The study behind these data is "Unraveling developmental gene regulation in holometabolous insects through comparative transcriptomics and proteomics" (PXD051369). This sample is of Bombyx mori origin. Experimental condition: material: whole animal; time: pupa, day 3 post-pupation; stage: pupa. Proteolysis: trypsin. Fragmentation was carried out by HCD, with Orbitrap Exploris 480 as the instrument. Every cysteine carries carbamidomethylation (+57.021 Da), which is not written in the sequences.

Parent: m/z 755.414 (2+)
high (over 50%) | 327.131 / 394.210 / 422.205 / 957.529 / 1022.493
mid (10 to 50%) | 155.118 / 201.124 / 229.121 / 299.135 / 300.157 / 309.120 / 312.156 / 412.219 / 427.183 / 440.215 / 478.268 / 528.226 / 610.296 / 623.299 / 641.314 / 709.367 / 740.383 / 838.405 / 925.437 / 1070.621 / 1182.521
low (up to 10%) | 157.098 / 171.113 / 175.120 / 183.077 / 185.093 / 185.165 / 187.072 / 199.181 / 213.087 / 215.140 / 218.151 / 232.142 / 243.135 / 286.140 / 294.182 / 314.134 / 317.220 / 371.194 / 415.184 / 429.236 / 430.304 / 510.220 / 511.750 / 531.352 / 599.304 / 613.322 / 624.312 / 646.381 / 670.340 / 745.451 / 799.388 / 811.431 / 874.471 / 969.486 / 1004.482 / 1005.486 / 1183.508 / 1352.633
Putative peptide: (pyro)-QAGSIIPDVDTLVAK
Match confidence: secure, 99%
Elemental formula: C67H112N16O23; Monoisotopic mass: 1508.8086 Da; Bond coverage: 10 of 14; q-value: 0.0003; Source protein: Electron transfer flavoprotein subunit beta (692811, Q2F6A1); Position in protein: 232-246; Protein's organism: Bombyx mori
Annotation: 183.077 = b2; 201.124 = y2-NH3; 218.151 = y2; 299.135 = a4; 309.120 = b4-H2O; 312.156 = int. PDV; 317.220 = y3; 327.131 = b4; 412.219 = a5; 422.205 = b5-H2O; 427.183 = int. PDVD; 429.236 = int. VDTL; 430.304 = y4; 440.215 = b5; 531.352 = y5; 641.314 = int. PDVDTL; 646.381 = y6; 745.451 = y7; 957.529 = y9; 1070.621 = y10